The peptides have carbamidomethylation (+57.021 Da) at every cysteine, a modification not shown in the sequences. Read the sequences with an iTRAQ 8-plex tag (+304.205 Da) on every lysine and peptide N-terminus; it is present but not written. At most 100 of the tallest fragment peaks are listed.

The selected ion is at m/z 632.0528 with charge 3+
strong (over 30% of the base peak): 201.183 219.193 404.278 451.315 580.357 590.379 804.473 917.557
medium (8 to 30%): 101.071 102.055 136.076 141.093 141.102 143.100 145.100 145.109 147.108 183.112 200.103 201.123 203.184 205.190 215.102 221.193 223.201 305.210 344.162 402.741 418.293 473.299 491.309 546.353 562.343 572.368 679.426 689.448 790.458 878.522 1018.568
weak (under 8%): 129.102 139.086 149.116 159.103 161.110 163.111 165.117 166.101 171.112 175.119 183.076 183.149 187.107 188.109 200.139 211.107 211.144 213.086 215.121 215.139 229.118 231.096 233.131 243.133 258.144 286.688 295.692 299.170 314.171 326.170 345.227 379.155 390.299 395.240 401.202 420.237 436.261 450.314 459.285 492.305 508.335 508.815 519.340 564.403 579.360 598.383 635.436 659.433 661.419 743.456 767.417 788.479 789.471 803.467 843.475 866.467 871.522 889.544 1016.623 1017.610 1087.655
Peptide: VSVVDLVAQVEK [0.99]
Elemental formula: C71[13C]14H148N20[15N]2O25 | Share of listed intensity explained: 45% | Backbone bonds with an ion: 11 of 11 | Taxon: Microcystis aeruginosa | Precursor neutral mass: 1893.137 Da | Specificity: one end was not made by the enzyme | Order not shown by the fragments: none
Ion assignments:
mz,ion
101.071,imm(Q)
102.055,imm(E)
299.170,int. VAQ
305.210,whole tag
314.171,int. VVD
395.240,y4-18^2+
401.202,int. SVVD
404.278,b1
451.315,y1
473.299,b2-18
491.309,b2
562.343,y2-18
572.368,b3-18
580.357,y2
590.379,b3
661.419,y3-18
679.426,y3
689.448,b4
789.471,y4-18
790.458,y4-17
804.473,b5
878.522,y5
917.557,b6
1016.623,b7
1087.655,b8

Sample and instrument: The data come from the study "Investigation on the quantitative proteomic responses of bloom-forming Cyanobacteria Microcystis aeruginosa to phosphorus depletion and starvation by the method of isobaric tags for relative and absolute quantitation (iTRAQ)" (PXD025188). In terms of species, the sample is from Microcystis aeruginosa. Sample conditions: strain: FACHB-905; material: cells; medium: BG-11 with varied phosphorus; time: 7 days; mixed conditions: phosphorus 5.4 mg/L (2 replicates), 0.054 mg/L (3 replicates), 0 mg/L (3 replicates); fraction: SCX fraction 5. Proteolysis: trypsin. Run on Q Exactive HF, fragmented with HCD.